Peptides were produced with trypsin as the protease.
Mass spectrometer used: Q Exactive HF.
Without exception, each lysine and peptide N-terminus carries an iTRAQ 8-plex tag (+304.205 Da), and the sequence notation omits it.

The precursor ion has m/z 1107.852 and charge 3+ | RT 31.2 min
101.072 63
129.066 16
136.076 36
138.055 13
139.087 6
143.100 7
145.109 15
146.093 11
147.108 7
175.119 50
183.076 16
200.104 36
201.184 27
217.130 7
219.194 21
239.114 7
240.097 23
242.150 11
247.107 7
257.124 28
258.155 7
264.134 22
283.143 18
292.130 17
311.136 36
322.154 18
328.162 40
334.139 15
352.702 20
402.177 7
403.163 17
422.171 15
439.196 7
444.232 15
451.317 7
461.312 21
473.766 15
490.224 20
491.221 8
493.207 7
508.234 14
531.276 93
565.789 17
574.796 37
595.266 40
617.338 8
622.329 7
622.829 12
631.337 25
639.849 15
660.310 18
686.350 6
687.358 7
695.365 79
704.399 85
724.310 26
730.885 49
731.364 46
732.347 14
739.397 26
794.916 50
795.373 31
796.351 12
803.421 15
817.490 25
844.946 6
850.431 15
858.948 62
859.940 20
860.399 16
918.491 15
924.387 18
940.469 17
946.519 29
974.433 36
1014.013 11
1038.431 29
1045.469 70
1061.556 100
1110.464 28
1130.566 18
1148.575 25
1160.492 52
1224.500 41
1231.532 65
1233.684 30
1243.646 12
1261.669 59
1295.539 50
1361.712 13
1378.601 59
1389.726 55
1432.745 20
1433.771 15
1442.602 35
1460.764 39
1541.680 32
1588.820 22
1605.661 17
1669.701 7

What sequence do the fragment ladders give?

The precursor, m/z 1107.852 with charge state 3+, has neutral mass 3320.534 Da.

For the y series, read from the C-terminus and start from water plus a proton (19.018):
y1 175.119: +156.101 = R
y2 322.154: +147.035 = M(+15.99)
y3 508.234: +186.080 = W
y4 595.266: +87.032 = S
y5 724.310: +129.044 = E
y7 924.387: +200.077 = a gap (could be A + E, or C + P, in either order)
y8 1038.431: +114.044 = N
y 1224.500: +186.069 = a gap (could be W, or A + D, or E + G, in either order)
y 1295.539: +71.039 = A
y 1442.602: +147.063 = F
y 1605.661: +163.059 = Y
Step from the last y ion to MH+: 1715.88 = a stretch that the mass alone does not identify

Take a proton (1.007) as the start and read the b series from the N-terminus:
b1 461.312: +460.305 = R with the terminal +304.21
b3 704.399: +243.087 = a gap (could be D + Q, or E + N, or G + W, in either order)
b4 817.490: +113.091 = L/I
b5 946.519: +129.029 = E
b6 1061.556: +115.037 = D
b7 1148.575: +87.019 = S
b8 1261.669: +113.094 = L/I
b9 1389.726: +128.057 = Q
b10 1460.764: +71.038 = A
b11 1588.820: +128.056 = Q

Given the precursor mass, the b ion at 1588.820 and the y ion at 1605.661 break bonds that are 128.07 apart: Q

Combined: R(243.087 Da)LEDSLQAQQYFA(186.069 Da)N(200.077 Da)ESWM[Oxidation]R. These steps give only the mass of each gap. Each L may be isoleucine.

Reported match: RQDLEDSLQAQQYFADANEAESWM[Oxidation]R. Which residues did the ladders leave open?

243.087 = QD (calculated 243.086)
186.069 = DA (calculated 186.064)
200.077 = EA (calculated 200.080)
Calculated mass 3320.531 Da; observed 3320.534 Da.

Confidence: 99%
Interpreted peaks: b6 at 1061.556; b6^2+ at 531.276; b3 at 704.399; b9^2+ at 695.365; y9-CH4SO at 1045.469; y11-CH4SO at 1231.532; Imm-Q at 101.072; b12^2+ at 858.948; y12-CH4SO at 1378.601; b8 at 1261.669; b9 at 1389.726; y10-CH4SO at 1160.492; y1 at 175.119; b11^2+ at 794.916; y11 at 1295.539; b10^2+ at 730.885; y10 at 1224.500; y4 at 595.266; internal QAQ at 328.162; b10 at 1460.764; b7^2+ at 574.796; internal YF at 311.136; internal QA at 200.104; y8-CH4SO at 974.433; Imm-Y at 136.076; y12 at 1442.602; b5 at 946.519; y8 at 1038.431; internal QQ at 257.124; y5 at 724.310; b7 at 1148.575; b4 at 817.490; b8^2+ at 631.337; b11 at 1588.820; internal QY-CO at 264.134; b1 at 461.312; y3-H2O at 490.224; b3^2+ at 352.702; internal YF-CO at 283.143; y7 at 924.387; y2 at 322.154; y5-CH4SO at 660.310; b7-H2O at 1130.566; y13 at 1605.661; b13^2+ at 940.469; b7-H2O^2+ at 565.789; internal QY at 292.130; internal ESW at 403.163; b5^2+ at 473.766; b12-NH3^2+ at 850.431; internal FAD at 334.139; y3-CH4SO at 444.232; y3 at 508.234; b8-H2O at 1243.646; b8-NH3^2+ at 622.829; internal LQ at 242.150; b14^2+ at 1014.013; internal AQQY at 491.221; y2-CH4SO at 258.155; internal QYF at 439.196; b8-H2O^2+ at 622.329